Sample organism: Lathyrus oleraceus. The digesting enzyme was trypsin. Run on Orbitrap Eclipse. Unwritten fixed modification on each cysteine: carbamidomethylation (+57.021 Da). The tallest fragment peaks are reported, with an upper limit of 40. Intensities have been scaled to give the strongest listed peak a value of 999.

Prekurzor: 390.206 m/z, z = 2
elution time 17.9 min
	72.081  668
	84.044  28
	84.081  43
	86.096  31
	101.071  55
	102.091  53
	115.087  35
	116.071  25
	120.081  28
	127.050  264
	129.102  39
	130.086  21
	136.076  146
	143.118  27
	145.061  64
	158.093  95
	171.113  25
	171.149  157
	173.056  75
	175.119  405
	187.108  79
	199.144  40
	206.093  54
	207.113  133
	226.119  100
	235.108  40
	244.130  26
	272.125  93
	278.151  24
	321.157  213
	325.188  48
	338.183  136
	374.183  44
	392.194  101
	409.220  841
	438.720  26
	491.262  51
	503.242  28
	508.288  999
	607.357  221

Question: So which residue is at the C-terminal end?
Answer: That is arginine (R).

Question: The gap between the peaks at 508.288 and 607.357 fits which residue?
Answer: Observed 99.069, residue mass 99.068, matched to valine (V).

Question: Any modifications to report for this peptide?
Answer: No.

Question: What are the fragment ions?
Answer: 175.119 -> y1; 338.183 -> y2; 409.220 -> y3; 508.288 -> y4; 607.357 -> y5; 173.056 -> b2; 272.125 -> b3; 158.093 -> y1-NH3; 321.157 -> y2-NH3; 392.194 -> y3-NH3; 491.262 -> y4-NH3; 145.061 -> a2; 244.130 -> a3; 143.118 -> internal VA-CO; 171.113 -> internal VA; 171.149 -> internal VV-CO; 199.144 -> internal VV; 207.113 -> internal AY-CO; 235.108 -> internal AY; 72.081 -> V immonium; 136.076 -> Y immonium

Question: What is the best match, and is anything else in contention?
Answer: GDVVAYR (prob. 99%)

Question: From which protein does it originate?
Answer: Thylakoid lumenal 17.9 kDa protein, chloroplastic (KIW84_051717, A0A9D5AB14, Pisum sativum), residues 167 to 173.